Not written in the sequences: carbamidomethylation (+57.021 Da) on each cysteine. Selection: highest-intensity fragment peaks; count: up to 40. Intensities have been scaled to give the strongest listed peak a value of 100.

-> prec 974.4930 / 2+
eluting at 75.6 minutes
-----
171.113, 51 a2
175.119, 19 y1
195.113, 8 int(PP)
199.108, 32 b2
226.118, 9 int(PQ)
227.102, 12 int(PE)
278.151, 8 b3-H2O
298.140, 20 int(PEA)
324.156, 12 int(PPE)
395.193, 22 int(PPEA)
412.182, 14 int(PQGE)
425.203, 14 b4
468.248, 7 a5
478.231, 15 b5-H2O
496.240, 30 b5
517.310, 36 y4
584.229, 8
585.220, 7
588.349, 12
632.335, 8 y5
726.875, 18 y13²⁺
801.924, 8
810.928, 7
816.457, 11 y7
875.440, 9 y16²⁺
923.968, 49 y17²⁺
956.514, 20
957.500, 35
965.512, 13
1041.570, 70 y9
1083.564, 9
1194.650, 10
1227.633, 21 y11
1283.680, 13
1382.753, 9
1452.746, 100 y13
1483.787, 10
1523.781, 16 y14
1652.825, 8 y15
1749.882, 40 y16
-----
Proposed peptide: TPPEAPQGEPQALDTLQR
Reliability: 0.99
Calculated mass: 1946.9698 Da; Precursor mass error: +0.9 ppm; Intensity explained: 80%; Order not shown by the fragments: P6-Q7, G8-E9, P10-Q11, A12-L13, T15-Q17

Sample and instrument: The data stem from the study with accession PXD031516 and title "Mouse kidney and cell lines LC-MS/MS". This sample is of Mus musculus origin. The proteins had been digested by trypsin. Ion dissociation was performed by HCD.